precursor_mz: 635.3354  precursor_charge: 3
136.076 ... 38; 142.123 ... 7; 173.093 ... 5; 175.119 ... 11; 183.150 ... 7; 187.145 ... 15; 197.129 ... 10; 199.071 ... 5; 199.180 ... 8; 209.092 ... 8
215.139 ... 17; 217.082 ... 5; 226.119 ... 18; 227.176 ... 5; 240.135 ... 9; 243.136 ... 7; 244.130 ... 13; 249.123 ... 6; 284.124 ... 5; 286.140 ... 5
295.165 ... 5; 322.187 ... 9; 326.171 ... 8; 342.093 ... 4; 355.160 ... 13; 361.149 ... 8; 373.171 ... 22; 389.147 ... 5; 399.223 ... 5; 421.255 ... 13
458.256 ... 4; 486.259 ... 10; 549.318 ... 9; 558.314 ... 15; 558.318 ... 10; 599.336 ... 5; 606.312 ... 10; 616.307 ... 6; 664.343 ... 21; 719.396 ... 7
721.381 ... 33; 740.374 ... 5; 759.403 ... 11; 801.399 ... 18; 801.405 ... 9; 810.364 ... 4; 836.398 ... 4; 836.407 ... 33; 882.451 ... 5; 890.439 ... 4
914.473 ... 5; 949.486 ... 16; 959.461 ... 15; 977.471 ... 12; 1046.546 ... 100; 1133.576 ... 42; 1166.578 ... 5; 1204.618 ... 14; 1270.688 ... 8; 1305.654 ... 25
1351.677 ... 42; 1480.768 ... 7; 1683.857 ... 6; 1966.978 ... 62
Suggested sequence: DKEIITASPLDYHVFR
Confidence: confident
Other candidates: none
Modifications: none
Chemical formula: C87H134N22O26
Calculated monoisotopic mass: 1902.9840 Da
Precursor mass error: +0.2 ppm
Bond coverage: 14 of 15
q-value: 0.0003
Protein: PRO22 (pro22, A0A8S8ZZ05)
Position in protein: 399-414
Neutral mass: 1902.984 Da
Fragment ions:
136.076 ... 38 Y immonium; 142.123 ... 7 ?; 173.093 ... 5 int(TA); 175.119 ... 11 y1; 183.150 ... 7 ?; 187.145 ... 15 int(IT-CO); 197.129 ... 10 int(IT-H2O); 199.071 ... 5 ?; 199.180 ... 8 int(II-CO); 209.092 ... 8 ?
215.139 ... 17 int(IT); 217.082 ... 5 ?; 226.119 ... 18 b2-H2O; 227.176 ... 5 int(II); 240.135 ... 9 ?; 243.136 ... 7 int(EI); 244.130 ... 13 b2; 249.123 ... 6 ?; 284.124 ... 5 ?; 286.140 ... 5 ?
295.165 ... 5 ?; 322.187 ... 9 y2; 326.171 ... 8 int(PLD); 342.093 ... 4 ?; 355.160 ... 13 b3-H2O; 361.149 ... 8 ?; 373.171 ... 22 b3; 389.147 ... 5 ?; 399.223 ... 5 ?; 421.255 ... 13 y3
458.256 ... 4 ?; 486.259 ... 10 b4; 549.318 ... 9 ?; 558.314 ... 15 y4; 558.318 ... 10 ?; 599.336 ... 5 b5; 606.312 ... 10 ?; 616.307 ... 6 ?; 664.343 ... 21 ?; 719.396 ... 7 ?
721.381 ... 33 y5; 740.374 ... 5 ?; 759.403 ... 11 ?; 801.399 ... 18 ?; 801.405 ... 9 ?; 810.364 ... 4 ?; 836.398 ... 4 ?; 836.407 ... 33 y6; 882.451 ... 5 ?; 890.439 ... 4 ?
914.473 ... 5 ?; 949.486 ... 16 y7; 959.461 ... 15 ?; 977.471 ... 12 ?; 1046.546 ... 100 y8; 1133.576 ... 42 y9; 1166.578 ... 5 b11-NH3; 1204.618 ... 14 y10; 1270.688 ... 8 ?; 1305.654 ... 25 y11
1351.677 ... 42 ?; 1480.768 ... 7 ?; 1683.857 ... 6 ?; 1966.978 ... 62 ?

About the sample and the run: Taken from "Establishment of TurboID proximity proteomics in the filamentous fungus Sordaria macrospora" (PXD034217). This sample is of Sordaria macrospora origin. Digestion protease: trypsin. Data acquired on Q Exactive HF. The peak lists were processed by MaxQuant, which moves fragments of known charge to their 1+ m/z.